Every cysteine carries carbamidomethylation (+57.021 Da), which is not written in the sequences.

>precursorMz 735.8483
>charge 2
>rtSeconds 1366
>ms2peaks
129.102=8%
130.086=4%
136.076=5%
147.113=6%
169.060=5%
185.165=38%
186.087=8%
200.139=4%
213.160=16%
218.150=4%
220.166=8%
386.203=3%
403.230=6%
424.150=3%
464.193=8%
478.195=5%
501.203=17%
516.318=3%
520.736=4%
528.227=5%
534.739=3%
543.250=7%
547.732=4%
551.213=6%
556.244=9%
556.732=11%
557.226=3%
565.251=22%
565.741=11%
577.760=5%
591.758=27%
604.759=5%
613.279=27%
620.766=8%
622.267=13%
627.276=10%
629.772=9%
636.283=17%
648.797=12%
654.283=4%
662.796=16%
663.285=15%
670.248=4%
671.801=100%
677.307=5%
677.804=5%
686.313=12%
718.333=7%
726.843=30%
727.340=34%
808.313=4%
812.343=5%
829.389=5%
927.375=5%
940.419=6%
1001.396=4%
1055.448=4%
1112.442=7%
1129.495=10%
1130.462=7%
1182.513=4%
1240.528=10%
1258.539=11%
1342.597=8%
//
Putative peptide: VLEGNEQFINAAK and a calcium ion in place of two protons (+37.947 Da), position not fixed by the fragments, probable, 90%
From protein: Trypsin (P00761) | Protein positions: 65-77 | Protein's organism: Sus scrofa | Observed mass: 1469.682 Da
Matched peaks: 129.102 (y1-18); 130.086 (y1-17); 147.113 (y1); 185.165 (a2); 200.139 (y2-18); 213.160 (b2); 218.150 (y2); 386.203 (y4-17); 403.230 (y4); 516.318 (y5); 528.227 (y9-17^2); 556.244 (y10-18^2); 565.251 (y10^2); 620.766 (y11-18^2); 629.772 (y11^2); 677.307 (y12-18^2); 677.804 (y12-17^2); 686.313 (y12^2); 726.843 (p-18^2); 727.340 (p-17^2); 808.313 (b7); 940.419 (y8-18); 1055.448 (y9-17); 1129.495 (y10); 1182.513 (b10); 1240.528 (y11-18); 1258.539 (y11)

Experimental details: The protease here was trypsin. Instrument: Q Exactive HF; fragmentation: HCD.